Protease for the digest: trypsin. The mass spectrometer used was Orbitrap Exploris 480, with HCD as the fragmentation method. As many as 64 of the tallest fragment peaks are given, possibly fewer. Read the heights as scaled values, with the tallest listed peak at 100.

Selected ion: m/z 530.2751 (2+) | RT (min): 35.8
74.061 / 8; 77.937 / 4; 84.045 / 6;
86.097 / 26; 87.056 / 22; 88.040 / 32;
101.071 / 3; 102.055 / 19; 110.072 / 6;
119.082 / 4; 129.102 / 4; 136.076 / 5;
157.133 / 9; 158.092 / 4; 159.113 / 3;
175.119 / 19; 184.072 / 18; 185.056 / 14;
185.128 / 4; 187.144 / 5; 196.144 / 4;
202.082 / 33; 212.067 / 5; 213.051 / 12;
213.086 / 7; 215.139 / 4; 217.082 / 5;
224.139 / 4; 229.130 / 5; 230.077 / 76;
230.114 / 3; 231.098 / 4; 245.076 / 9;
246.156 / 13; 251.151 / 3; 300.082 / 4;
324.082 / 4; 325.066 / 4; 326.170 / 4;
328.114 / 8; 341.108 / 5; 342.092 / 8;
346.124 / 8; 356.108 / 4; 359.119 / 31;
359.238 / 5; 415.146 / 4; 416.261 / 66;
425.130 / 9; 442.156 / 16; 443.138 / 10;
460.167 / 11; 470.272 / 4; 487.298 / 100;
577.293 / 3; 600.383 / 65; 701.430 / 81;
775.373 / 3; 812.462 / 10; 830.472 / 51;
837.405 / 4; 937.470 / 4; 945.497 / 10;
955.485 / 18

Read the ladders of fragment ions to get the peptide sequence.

Precursor at m/z 530.2751 and 2+, hence neutral mass 1058.536 Da.

y ions: C-terminus first, starting mass water plus a proton (19.018):
y1 175.119: +156.101 = R
y2 246.156: +71.037 = A
y3 359.238: +113.082 = L/I
y4 416.261: +57.023 = G
y5 487.298: +71.037 = A
y6 600.383: +113.085 = L/I
y7 701.430: +101.047 = T
y8 830.472: +129.042 = E
y9 945.497: +115.025 = D
From: last y ion; to: whole peptide (MH+); difference: 114.05 = N

The b series is read from the N-terminus and starts from a proton (1.007):
b2 230.077: +229.070 = perhaps D + N (order unknown)
b3 359.119: +129.042 = E
b4 460.167: +101.048 = T

For the matched peptide, NDETLAGLAR, the calculated mass is 1058.536 Da. These steps cannot tell L from I.

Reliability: firm
Fragment matches:
ion	m/z
y1	175.119
y2	246.156
y3	359.238
y4	416.261
y5	487.298
y6	600.383
y7	701.430
y8	830.472
y9	945.497
b2	230.077
b3	359.119
b4	460.167
y1-NH3	158.092
y2-NH3	229.130
y5-NH3	470.272
y8-H2O	812.462
b2-H2O	212.067
b2-NH3	213.051
b3-H2O	341.108
b3-NH3	342.092
b4-H2O	442.156
b4-NH3	443.138
a1	87.056
a2	202.082
LA-CO internal	157.133
LA internal	185.128
TL-CO internal	187.144
ET-H2O internal	213.086
TL internal	215.139
DE-CO internal	217.082
ET internal	231.098
DE internal	245.076
DET-H2O internal	328.114
DET internal	346.124
immonium T	74.061
immonium E-H2O	84.045
immonium L/I	86.097
immonium D	88.040
immonium E	102.055